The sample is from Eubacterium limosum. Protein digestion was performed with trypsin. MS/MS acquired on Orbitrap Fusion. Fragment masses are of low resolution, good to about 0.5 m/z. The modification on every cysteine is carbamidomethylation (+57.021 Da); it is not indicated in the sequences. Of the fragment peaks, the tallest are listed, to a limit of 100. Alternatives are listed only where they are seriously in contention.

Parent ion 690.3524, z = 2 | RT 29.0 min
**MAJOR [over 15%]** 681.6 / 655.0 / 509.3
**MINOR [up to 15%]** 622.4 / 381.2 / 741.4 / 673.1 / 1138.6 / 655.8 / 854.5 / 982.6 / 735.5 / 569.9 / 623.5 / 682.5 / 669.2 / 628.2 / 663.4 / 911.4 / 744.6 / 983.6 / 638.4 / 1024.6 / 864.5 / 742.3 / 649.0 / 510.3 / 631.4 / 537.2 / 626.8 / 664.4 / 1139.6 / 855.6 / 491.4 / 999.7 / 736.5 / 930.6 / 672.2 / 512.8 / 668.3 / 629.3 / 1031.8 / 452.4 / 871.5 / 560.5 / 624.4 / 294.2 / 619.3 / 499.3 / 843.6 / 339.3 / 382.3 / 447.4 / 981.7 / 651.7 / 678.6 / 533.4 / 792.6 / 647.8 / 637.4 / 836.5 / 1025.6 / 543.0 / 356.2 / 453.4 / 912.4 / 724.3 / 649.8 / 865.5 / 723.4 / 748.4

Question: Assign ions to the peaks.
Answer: 381.2 (y3); 509.3 (y5); 622.4 (y6); 735.5 (y7); 864.5 (y8); 1024.6 (y9); 1138.6 (y10); 569.9 (y10(2+)); 999.7 (b9); 628.2 (b5-17); 741.4 (b6-17); 854.5 (b7-17); 911.4 (b8-17); 982.6 (b9-17); 681.6 (precursor-18(2+)); 382.3 (y3 13C); 510.3 (y5 13C); 623.5 (y6 13C); 629.3 (b5-17 13C); 736.5 (y7 13C); 742.3 (b6-17 13C); 855.6 (b7-17 13C); 865.5 (y8 13C); 912.4 (b8-17 13C); 983.6 (b9-17 13C); 1025.6 (y9 13C); 1139.6 (y10 13C)

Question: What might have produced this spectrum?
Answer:
#1 QLNCEILGASFK (very high)

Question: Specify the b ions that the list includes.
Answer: b9.